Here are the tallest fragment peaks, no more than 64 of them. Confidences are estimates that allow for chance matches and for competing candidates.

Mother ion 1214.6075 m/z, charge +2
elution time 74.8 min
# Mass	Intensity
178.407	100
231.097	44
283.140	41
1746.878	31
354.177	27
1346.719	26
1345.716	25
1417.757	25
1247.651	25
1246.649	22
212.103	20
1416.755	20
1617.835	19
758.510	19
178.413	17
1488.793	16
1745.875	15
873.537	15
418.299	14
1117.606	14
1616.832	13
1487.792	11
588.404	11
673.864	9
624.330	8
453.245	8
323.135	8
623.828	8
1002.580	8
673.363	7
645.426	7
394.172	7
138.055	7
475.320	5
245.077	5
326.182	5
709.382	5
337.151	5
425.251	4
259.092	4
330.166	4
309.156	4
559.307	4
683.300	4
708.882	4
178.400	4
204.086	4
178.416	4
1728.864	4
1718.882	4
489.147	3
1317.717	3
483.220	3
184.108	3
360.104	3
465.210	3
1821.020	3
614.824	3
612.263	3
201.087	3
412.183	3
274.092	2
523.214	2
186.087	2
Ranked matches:
- (tmtpro)-LGLGIDEDEVAAEEPNAAVPD (0.99)
Molecular formula: C98[13C]7H167N23[15N]2O40
Precursor error: +1.1 ppm
Bond coverage: 16 of 20
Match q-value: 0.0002
Fragment matches:
231.097: y2
283.140: internal PNA
330.166: y3
354.177: internal PNAA
360.104: internal DED
412.183: internal EPNA
418.299: b1
453.245: internal PNAAV
475.320: b2
489.147: internal DEDE
588.404: b3
645.426: b4
758.510: b5
873.537: b6
1002.580: b7
1117.606: b8
1246.649: b9
1247.651: b9 13C
1317.717: a10
1345.716: b10
1346.719: b10 13C
1416.755: b11
1417.757: b11 13C
1487.792: b12
1488.793: b12 13C
1616.832: b13
1617.835: b13 13C
1745.875: b14
1746.878: b14 13C

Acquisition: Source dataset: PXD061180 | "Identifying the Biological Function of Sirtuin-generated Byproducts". The sample under study is from Homo sapiens. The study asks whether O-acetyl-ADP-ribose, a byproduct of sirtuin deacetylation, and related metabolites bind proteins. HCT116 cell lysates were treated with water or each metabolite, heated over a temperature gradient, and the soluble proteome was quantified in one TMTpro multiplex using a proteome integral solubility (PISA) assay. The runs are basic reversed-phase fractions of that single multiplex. Experimental condition: strain: HCT116; material: cell lysate; extract: soluble fraction after 48-58 °C heat gradient; multiplexed treatments: water control, O-acetyl-ADP-ribose, ADP-ribose, nicotinamide, NAD, AMP (1 mM each). Peptides were produced with trypsin as the protease. MS instrument: Orbitrap Fusion Lumos | fragmentation: HCD.